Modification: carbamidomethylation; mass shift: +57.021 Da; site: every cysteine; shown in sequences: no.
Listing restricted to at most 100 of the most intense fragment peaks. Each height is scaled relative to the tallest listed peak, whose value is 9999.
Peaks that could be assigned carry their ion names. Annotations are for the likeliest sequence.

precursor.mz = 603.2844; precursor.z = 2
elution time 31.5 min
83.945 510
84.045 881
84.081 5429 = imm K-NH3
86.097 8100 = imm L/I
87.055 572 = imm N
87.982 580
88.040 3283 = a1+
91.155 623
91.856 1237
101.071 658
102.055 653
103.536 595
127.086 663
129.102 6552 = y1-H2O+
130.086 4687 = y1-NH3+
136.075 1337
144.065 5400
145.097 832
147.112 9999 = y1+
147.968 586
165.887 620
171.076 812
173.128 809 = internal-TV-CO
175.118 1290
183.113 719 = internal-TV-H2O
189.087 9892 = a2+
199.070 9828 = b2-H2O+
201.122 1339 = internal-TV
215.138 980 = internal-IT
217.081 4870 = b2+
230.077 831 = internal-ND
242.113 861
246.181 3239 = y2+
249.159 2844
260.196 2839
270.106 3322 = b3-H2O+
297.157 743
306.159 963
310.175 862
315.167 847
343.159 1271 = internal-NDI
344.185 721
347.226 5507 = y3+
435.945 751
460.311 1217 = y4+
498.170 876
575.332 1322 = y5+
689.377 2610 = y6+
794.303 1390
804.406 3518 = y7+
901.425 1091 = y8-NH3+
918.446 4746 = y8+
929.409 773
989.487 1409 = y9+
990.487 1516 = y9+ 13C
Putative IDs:
1) DTANDNDITVK | 0.99
Mods: none | Chemical formula: C48H80N14O22 | Calculated monoisotopic mass: 1204.5572 Da | Error: -2.4 ppm | Intensity explained: 76% | Cleavages seen: 9 of 10 | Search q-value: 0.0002 | Species: Saccharomyces cerevisiae | Measured neutral mass: 1204.554 Da

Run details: The specimen is from Saccharomyces cerevisiae. Benchmark study testing how statistical analysis affects the detection of differentially abundant proteins in label-free LC-MS/MS. Four samples with a constant yeast tryptic digest background were spiked with six proteins at different known amounts, and each sample was analysed in three acquisitions. This project holds the OpenMS analysis exported to mzTab. Conditions of this sample: strain: S288c (ATCC 204508); material: tryptic digest of whole cells with spiked-in protein digests; spike-in mixture: sample 1. Proteins were cut into peptides with trypsin. Acquisition details: instrument Q Exactive, fragmentation HCD.